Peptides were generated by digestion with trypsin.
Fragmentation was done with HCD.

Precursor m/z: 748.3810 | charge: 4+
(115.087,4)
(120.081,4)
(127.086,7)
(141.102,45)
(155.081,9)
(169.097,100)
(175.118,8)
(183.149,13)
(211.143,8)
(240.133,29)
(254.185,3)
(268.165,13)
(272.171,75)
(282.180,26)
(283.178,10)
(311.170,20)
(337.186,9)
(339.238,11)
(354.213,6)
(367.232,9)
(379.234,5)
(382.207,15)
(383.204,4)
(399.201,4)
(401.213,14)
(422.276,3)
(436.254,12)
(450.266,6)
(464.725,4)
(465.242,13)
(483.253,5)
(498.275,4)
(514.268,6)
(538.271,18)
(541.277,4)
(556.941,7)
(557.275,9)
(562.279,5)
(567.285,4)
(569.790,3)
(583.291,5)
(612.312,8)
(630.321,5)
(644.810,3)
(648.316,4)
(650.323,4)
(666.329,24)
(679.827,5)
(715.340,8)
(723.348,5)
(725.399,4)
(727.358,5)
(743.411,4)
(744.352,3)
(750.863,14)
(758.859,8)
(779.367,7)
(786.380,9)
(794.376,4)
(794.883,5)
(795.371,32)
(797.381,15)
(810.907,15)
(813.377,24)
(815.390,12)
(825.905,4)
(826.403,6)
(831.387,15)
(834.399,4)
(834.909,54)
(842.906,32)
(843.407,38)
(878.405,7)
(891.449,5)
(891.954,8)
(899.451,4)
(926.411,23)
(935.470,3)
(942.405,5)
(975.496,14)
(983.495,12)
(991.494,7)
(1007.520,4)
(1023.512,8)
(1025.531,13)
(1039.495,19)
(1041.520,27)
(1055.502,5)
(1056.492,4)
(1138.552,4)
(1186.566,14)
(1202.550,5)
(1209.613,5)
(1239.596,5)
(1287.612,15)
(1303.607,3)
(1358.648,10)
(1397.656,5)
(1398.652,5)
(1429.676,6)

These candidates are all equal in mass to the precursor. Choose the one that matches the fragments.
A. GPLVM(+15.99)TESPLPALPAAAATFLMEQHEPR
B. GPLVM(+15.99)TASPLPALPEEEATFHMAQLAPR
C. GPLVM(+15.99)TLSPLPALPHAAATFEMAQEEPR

Pick A, GPLVM(+15.99)TESPLPALPAAAATFLMEQHEPR. b and y ions matched in the spectrum: 28 for A, 8 for B and 10 for C.

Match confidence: 99%
Marked peaks:
- immonium F, 120.081
- a2+, 127.086
- int. PA-CO, 141.102
- b2+, 155.081
- int. PA, 169.097
- y1+, 175.118
- int. PL-CO, 183.149
- int. PL, 211.143
- int. PAA, 240.133
- b3+, 268.165
- y2+, 272.171
- int. LPA, 282.180
- int. PAAA, 311.170
- a4+, 339.238
- b4+, 367.232
- int. PLPA, 379.234
- int. PAAAA, 382.207
- y3-H2O+, 383.204
- y3+, 401.213
- b5-CH4SO+, 450.266
- int. PAAAAT, 483.253
- b5+, 514.268
- y4+, 538.271
- y15+++, 556.941
- y15+++ isotope, 557.275
- y5-H2O+, 648.316
- y5+, 666.329
- y11++, 679.827
- y12++, 715.340
- b7+, 744.352
- y13++, 750.863
- y14++, 786.380
- y6+, 795.371
- b8-H2O+, 813.377
- y15-H2O++, 825.905
- y15-NH3++, 826.403
- b8+, 831.387
- y15++, 834.909
- y16++, 891.449
- y16++ isotope, 891.954
- y7+, 926.411
- y18++, 975.496
- b10-H2O+, 1023.512
- y8+, 1039.495
- b10+, 1041.520
- y9+, 1186.566
- b12+, 1209.613
- y10+, 1287.612
- y11+, 1358.648
- y12+, 1429.676